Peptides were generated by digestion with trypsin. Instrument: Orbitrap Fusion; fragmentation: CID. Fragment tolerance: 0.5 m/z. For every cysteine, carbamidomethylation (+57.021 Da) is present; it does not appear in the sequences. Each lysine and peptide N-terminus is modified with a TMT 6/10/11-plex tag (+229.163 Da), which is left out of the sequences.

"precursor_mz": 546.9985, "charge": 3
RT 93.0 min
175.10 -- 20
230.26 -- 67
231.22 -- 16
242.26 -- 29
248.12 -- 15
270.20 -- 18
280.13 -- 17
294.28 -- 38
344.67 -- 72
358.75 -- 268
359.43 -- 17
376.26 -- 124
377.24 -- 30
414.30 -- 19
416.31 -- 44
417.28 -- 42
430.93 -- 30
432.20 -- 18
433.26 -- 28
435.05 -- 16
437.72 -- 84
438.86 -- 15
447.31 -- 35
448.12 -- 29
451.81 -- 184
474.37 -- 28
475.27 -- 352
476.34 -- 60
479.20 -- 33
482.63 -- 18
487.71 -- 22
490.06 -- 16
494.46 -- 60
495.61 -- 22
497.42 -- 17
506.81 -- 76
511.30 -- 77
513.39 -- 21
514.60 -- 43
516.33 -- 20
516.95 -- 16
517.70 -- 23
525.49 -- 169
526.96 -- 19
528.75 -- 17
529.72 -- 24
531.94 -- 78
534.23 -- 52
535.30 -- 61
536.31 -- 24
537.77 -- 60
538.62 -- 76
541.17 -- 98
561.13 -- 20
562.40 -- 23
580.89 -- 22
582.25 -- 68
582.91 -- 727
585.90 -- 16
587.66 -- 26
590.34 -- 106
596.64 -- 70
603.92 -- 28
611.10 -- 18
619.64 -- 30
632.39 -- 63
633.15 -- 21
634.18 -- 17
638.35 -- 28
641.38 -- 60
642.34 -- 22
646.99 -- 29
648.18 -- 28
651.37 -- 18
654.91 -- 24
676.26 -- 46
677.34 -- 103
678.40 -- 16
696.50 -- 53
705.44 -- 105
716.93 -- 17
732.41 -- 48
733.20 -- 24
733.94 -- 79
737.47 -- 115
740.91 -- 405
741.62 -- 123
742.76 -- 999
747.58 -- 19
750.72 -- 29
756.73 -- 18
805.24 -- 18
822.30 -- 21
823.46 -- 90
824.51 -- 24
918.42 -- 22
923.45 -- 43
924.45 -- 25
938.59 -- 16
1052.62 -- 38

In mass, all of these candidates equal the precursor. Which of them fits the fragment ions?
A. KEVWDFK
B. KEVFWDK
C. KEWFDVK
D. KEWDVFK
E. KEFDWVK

(C)

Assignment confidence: 0.99
Fragment annotation: 376.26 y1 | 475.27 y2 | 590.34 y3 | 737.47 y4 | 923.45 y5 | 1052.62 y6 | 358.75 b2^2+ | 451.81 b3^2+ | 525.49 b4^2+ | 582.91 b5^2+ | 632.39 b6^2+ | 541.17 prec-18^3+ | 377.24 y1 13C | 476.34 y2 13C | 924.45 y5 13C